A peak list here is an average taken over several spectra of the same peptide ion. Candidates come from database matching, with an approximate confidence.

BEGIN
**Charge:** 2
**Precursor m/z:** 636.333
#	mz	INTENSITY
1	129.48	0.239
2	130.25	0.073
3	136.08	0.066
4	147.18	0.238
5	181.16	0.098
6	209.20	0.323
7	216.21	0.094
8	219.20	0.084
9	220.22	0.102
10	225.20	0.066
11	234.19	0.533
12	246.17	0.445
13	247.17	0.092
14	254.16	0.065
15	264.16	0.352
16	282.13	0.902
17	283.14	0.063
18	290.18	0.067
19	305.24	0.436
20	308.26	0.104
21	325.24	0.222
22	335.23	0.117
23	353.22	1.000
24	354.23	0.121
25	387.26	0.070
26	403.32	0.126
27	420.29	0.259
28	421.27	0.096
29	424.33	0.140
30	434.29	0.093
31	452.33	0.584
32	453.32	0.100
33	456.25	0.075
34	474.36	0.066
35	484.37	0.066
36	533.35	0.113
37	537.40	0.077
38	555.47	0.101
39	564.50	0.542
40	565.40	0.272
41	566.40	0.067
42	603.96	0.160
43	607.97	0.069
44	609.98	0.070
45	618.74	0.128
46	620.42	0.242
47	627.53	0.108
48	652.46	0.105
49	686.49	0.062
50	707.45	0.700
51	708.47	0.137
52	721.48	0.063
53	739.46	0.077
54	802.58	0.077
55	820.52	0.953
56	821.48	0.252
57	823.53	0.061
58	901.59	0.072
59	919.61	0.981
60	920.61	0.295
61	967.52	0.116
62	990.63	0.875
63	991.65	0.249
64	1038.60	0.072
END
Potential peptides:
  GSHAVLSSLDASK (prob. 0.99)
Molecular formula: C53H90N16O20; Monoisotopic mass: 1270.6517 Da; Matched intensity: 82%; Cleavages seen: 12 of 12; Order taken from the database: none
Annotated peaks:
353.22	b(4)
919.61	y(9)
820.52	y(8)
282.13	b(3)
990.63	y(10)
707.45	y(7)
452.33	b(5)
564.50	y(11)^2
234.19	y(2)
305.24	y(3)
264.16	b(3)-H2O
920.61	y(9) M+1
565.40	b(6)
420.29	y(4)
821.48	y(8) M+1
991.65	y(10) M+1
620.42	y(6)
147.18	y(1)
325.24	a(4)
424.33	a(5)
708.47	y(7) M+1
403.32	y(4)-NH3
354.23	b(4) M+1
335.23	b(4)-H2O
967.52	b(10)
533.35	y(5)
627.53	parent-H2O^2
652.46	b(7)
453.32	b(5) M+1
421.27	y(4) M+1
216.21	y(2)-H2O
434.29	b(5)-H2O
537.40	a(6)
739.46	b(8)
802.58	y(8)-H2O
901.59	y(9)-H2O
1038.60	b(11)
607.97	y(12)^2
566.40	b(6) M+1
484.37	b(10)^2
254.16	a(3)
721.48	b(8)-H2O

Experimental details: Taxon: Zea mays. Fragmentation was done with HCD. Fragments were measured at unit resolution, so match them within 0.5 m/z.